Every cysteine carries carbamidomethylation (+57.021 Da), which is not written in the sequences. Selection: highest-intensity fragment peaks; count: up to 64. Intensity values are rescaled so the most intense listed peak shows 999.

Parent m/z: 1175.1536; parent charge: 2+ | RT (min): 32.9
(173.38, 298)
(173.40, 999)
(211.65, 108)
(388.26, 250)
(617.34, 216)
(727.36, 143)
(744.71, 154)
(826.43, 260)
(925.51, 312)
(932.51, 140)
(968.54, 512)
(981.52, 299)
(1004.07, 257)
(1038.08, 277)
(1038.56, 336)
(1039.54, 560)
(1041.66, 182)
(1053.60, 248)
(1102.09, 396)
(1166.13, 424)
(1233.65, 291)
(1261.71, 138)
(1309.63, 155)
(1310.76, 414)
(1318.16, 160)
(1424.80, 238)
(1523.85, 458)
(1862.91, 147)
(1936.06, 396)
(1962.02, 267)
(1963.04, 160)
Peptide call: KDVAPSEVVNPGDKIEALVLQK, very strong, 99%
Modifications: none | Molecular formula: C104H177N27O34 | Monoisotopic mass: 2348.2951 Da | Mass error: -1.1 ppm | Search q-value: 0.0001 | Species: Ferrimicrobium acidiphilum | Measured neutral mass: 2348.293 Da | Order not shown by the fragments: K1-D2, P5-E7, P11-D13, K14-V19
Interpreted peaks:
* 388.26 = y3+
* 1041.66 = y9+
* 1310.76 = y12+
* 1424.80 = y13+
* 1936.06 = y18+
* 968.54 = y18++
* 1004.07 = y19++
* 1053.60 = y20++
* 727.36 = b7+
* 826.43 = b8+
* 925.51 = b9+
* 1039.54 = b10+
* 1962.02 = b19+
* 981.52 = b19++
* 1038.08 = b20++
* 1102.09 = b21++
* 1166.13 = parent-H2O++

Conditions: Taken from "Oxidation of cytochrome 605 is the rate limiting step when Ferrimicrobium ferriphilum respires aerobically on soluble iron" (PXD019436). Taxonomy: Ferrimicrobium acidiphilum DSM 19497. Digested with trypsin. Measured on Orbitrap Fusion (HCD).